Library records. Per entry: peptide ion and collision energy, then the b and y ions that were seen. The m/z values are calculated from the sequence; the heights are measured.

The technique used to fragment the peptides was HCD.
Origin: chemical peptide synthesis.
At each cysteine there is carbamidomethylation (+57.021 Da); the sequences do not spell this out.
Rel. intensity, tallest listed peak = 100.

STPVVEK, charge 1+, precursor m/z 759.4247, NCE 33
x=147.113 y=18 = y1
x=189.087 y=3 = b2
x=276.155 y=30 = y2
x=286.140 y=14 = b3
x=375.224 y=63 = y3
x=385.208 y=48 = b4
x=474.292 y=6 = y4
x=484.277 y=14 = b5
x=571.345 y=100 = y5
x=613.319 y=5 = b6
x=672.393 y=3 = y6

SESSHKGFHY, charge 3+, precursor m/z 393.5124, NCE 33
x=182.081 y=40 = y1
x=217.082 y=51 = b2
x=304.114 y=3 = b3
x=319.140 y=100 = y2
x=394.696 y=68 = y6^2
x=438.212 y=42 = y7^2
x=466.208 y=11 = y3
x=481.728 y=52 = y8^2
x=523.230 y=63 = y4
x=546.249 y=11 = y9^2
x=651.325 y=81 = y5
x=788.384 y=20 = y6
x=875.416 y=5 = y7

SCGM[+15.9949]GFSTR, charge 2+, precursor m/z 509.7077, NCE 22
x=175.119 y=3 = y1
x=248.070 y=59 = b2
x=276.167 y=4 = y2
x=305.091 y=9 = b3
x=363.199 y=17 = y3
x=386.176 y=3 = y7^2
x=452.127 y=12 = b4
x=466.192 y=27 = y8^2
x=509.148 y=1 = b5
x=567.289 y=28 = y5
x=656.217 y=5 = b6
x=714.324 y=10 = y6
x=771.345 y=100 = y7

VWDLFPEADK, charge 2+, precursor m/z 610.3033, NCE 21
x=262.140 y=2 = y2
x=286.155 y=54 = b2
x=333.177 y=2 = y3
x=401.182 y=30 = b3
x=514.266 y=11 = b4
x=559.272 y=31 = y5
x=560.769 y=16 = y9^2
x=661.334 y=11 = b5
x=706.341 y=31 = y6
x=819.425 y=20 = y7
x=934.452 y=100 = y8
x=1120.531 y=8 = y9

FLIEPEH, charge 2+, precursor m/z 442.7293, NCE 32
x=156.077 y=62 = y1
x=261.160 y=19 = b2
x=285.119 y=11 = y2
x=382.172 y=100 = y3
x=511.215 y=11 = y4
x=624.299 y=19 = y5
x=737.383 y=6 = y6

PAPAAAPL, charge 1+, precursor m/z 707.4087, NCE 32
x=169.097 y=33 = b2
x=229.155 y=32 = y2
x=266.150 y=14 = b3
x=300.192 y=8 = y3
x=337.187 y=43 = b4
x=408.224 y=64 = b5
x=479.261 y=100 = b6
x=539.319 y=28 = y6
x=576.314 y=3 = b7
x=610.356 y=2 = y7

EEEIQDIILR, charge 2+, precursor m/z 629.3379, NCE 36
x=175.119 y=35 = y1
x=259.092 y=24 = b2
x=288.203 y=26 = y2
x=388.135 y=13 = b3
x=401.287 y=24 = y3
x=514.371 y=53 = y4
x=629.398 y=66 = y5
x=757.457 y=100 = y6
x=870.541 y=39 = y7
x=999.583 y=30 = y8

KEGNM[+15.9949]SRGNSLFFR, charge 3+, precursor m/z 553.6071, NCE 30
x=175.119 y=11 = y1
x=258.145 y=4 = b2
x=322.187 y=3 = y2
x=410.193 y=2 = b7^2
x=469.256 y=8 = y3
x=498.772 y=3 = y8^2
x=539.241 y=1 = b10^2
x=582.340 y=3 = y4
x=595.783 y=3 = b11^2
x=615.806 y=3 = y10^2
x=672.828 y=4 = y11^2
x=701.338 y=72 = y12^2
x=742.851 y=3 = b13^2
x=765.860 y=100 = y13^2
x=840.436 y=4 = y7

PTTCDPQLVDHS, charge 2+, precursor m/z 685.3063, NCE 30
x=106.050 y=2 = y1
x=199.108 y=36 = b2
x=243.109 y=21 = y2
x=300.155 y=8 = b3
x=358.136 y=29 = y3
x=398.203 y=4 = y7^2
x=457.204 y=16 = y4
x=535.732 y=5 = y9^2
x=570.288 y=12 = y5
x=575.213 y=55 = b5
x=586.256 y=7 = y10^2
x=632.785 y=7 = b11^2
x=795.400 y=100 = y7
x=800.324 y=11 = b7
x=910.427 y=27 = y8
x=913.408 y=8 = b8
x=1012.477 y=25 = b9
x=1070.457 y=21 = y9
x=1127.504 y=12 = b10
x=1171.505 y=47 = y10
x=1272.552 y=18 = y11

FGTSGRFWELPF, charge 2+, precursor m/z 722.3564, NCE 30
x=205.097 y=2 = b2
x=263.139 y=100 = y2
x=376.223 y=5 = y3
x=534.749 y=3 = b9^2
x=591.291 y=2 = b10^2
x=606.299 y=2 = b6
x=639.817 y=2 = b11^2
x=753.368 y=1 = b7
x=939.447 y=3 = b8
x=1068.490 y=33 = b9
x=1138.568 y=2 = y9
x=1181.574 y=45 = b10
x=1296.637 y=1 = y11

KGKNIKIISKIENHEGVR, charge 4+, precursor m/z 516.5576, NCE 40
x=175.119 y=95 = y1
x=186.124 y=45 = b2
x=274.187 y=9 = y2
x=299.159 y=27 = y5^2
x=314.219 y=18 = b3
x=331.209 y=100 = y3
x=335.224 y=14 = b6^2
x=356.180 y=14 = y6^2
x=391.766 y=18 = b7^2
x=420.702 y=9 = y7^2
x=428.262 y=5 = b4
x=460.251 y=77 = y4
x=477.244 y=27 = y8^2
x=541.291 y=18 = y9^2
x=541.346 y=27 = b5
x=584.807 y=55 = y10^2
x=597.310 y=50 = y5
x=641.349 y=23 = y11^2
x=669.441 y=23 = b6
x=697.891 y=9 = y12^2
x=711.353 y=59 = y6
x=761.939 y=9 = y13^2
x=782.525 y=9 = b7
x=840.396 y=91 = y7
x=953.480 y=64 = y8
x=1081.575 y=9 = y9
x=1168.607 y=27 = y10
x=1281.691 y=5 = y11

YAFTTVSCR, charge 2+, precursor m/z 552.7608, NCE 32
x=175.119 y=8 = y1
x=235.108 y=81 = b2
x=335.150 y=5 = y2
x=382.176 y=9 = b3
x=422.182 y=36 = y3
x=435.711 y=1 = y7^2
x=483.224 y=3 = b4
x=521.250 y=40 = y4
x=622.298 y=88 = y5
x=723.345 y=100 = y6
x=870.414 y=100 = y7
x=941.451 y=30 = y8